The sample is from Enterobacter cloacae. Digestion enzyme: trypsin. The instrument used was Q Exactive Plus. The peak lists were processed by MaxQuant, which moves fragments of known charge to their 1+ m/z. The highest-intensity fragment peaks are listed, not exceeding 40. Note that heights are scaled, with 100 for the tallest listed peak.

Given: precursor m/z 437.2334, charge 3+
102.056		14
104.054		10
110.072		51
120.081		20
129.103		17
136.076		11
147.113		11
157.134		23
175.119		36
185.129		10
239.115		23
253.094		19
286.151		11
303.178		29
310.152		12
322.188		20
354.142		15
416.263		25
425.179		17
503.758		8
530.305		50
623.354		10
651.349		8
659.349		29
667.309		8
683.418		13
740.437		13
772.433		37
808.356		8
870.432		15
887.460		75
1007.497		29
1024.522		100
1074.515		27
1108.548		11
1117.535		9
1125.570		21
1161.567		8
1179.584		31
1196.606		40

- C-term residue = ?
  Arginine [R].

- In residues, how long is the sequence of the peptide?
  A total of 11 residues.

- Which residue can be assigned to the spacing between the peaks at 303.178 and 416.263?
  Spacing 113.085 -> leucine or isoleucine (L/I), residue mass 113.084.

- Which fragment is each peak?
  175.119 → y1
303.178 → y2
416.263 → y3
530.305 → y4
659.349 → y5
772.433 → y6
887.460 → y7
1024.522 → y8
1125.570 → y9
1196.606 → y10
185.129 → b2
651.349 → b6
286.151 → y2-NH3
870.432 → y7-NH3
503.758 → y8-H2O(2+)
1108.548 → y9-NH3
1179.584 → y10-NH3
157.134 → a2
623.354 → a6
239.115 → internal TH
253.094 → internal HD
310.152 → internal ATH
354.142 → internal THD
425.179 → internal ATHD
102.056 → imm E
110.072 → imm H

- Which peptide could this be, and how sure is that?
    IATHDLENLQR - 99%

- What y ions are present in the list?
  y1, y2, y3, y4, y5, y6, y7, y8, y9 and y10.

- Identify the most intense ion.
  m/z 1024.522, ion y8, the last 8 residues (HDLENLQR), charge 1+.

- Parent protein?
  Histidine ammonia-lyase (hutH, A0AAW6SCQ8), residues 68 to 78; it is shared, with other genes numbering 1.